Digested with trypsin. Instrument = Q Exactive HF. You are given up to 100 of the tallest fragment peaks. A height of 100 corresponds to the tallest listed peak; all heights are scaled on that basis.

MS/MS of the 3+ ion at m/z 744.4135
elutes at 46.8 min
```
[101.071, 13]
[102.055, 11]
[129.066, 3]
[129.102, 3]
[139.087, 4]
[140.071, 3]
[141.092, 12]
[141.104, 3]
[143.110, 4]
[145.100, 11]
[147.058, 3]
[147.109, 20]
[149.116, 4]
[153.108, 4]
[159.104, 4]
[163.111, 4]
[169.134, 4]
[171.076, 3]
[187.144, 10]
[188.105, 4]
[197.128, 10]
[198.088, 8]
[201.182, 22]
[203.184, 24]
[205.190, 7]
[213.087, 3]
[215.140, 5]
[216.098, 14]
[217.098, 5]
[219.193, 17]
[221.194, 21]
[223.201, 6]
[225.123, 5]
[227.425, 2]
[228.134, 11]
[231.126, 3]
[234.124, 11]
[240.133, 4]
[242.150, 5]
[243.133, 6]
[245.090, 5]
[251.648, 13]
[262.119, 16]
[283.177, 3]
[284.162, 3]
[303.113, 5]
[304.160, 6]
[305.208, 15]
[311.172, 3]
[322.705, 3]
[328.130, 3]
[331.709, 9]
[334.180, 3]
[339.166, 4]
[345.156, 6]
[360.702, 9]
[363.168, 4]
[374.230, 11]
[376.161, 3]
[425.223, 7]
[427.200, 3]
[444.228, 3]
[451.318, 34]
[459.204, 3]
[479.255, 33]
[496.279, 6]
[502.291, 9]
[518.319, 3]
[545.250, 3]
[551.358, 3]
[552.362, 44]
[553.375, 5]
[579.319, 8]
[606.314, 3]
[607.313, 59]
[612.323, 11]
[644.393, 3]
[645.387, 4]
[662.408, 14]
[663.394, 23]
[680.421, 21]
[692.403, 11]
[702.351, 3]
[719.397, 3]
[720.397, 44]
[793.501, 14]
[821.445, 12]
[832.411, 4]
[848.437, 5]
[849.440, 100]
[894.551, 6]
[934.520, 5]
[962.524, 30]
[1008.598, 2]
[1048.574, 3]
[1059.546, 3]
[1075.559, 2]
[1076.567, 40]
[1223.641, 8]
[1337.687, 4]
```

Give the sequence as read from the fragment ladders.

For precursor m/z 744.4135 and charge 3+: neutral mass 2230.219 Da.

Here is the y series, read from the C-terminus and starting from water plus a proton (19.018):
y1 451.318: +432.300 = K(+304.21)
y2 552.362: +101.044 = T
y3 680.421: +128.059 = Q
y4 793.501: +113.080 = L/I
y5 894.551: +101.050 = T
y6 1008.598: +114.047 = N
Last y ion to whole peptide (MH+): 1222.63 = an open gap

Start at 1.007 (a proton) and follow the b series from the N-terminus:
b? 479.255: +478.248 = an open gap
b? 607.313: +128.058 = Q
b? 720.397: +113.084 = L/I
b? 849.440: +129.043 = E
b? 962.524: +113.084 = L/I
b? 1076.567: +114.043 = N
b? 1223.641: +147.074 = F
b? 1337.687: +114.046 = N

So far the sequence reads [gap 478.248]QLELNFNTLQTK(itraq8), with masses in place of the unread parts. Any L could be I.

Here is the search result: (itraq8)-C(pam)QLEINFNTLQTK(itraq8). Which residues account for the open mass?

(itraq8)-C(pam) weighs 478.252, for the gap of 478.248.
Total: 2230.224 Da calculated, 2230.219 Da from the precursor.

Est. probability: 90%
Marked peaks: 451.32 -> y1 | 552.36 -> y2 | 680.42 -> y3 | 793.50 -> y4 | 894.55 -> y5 | 1008.60 -> y6 | 479.26 -> b1 | 607.31 -> b2 | 720.40 -> b3 | 849.44 -> b4 | 962.52 -> b5 | 1076.57 -> b6 | 1223.64 -> b7 | 1337.69 -> b8 | 662.41 -> y3-H2O | 663.39 -> y3-NH3 | 331.71 -> y3-H2O²⁺ | 832.41 -> b4-NH3 | 1059.55 -> b6-NH3 | 579.32 -> a2 | 692.40 -> a3 | 821.45 -> a4 | 1048.57 -> a6 | 187.14 -> int TL-CO | 197.13 -> int TL-H2O | 198.09 -> int NT-H2O | 215.14 -> int TL | 216.10 -> int NT | 225.12 -> int LE-H2O | 228.13 -> int IN | 234.12 -> int NF-CO | 242.15 -> int QL | 243.13 -> int LE | 262.12 -> int NF | 345.16 -> int FNT-H2O | 363.17 -> int FNT | 376.16 -> int NFN | 101.07 -> imm(Q) | 102.06 -> imm(E)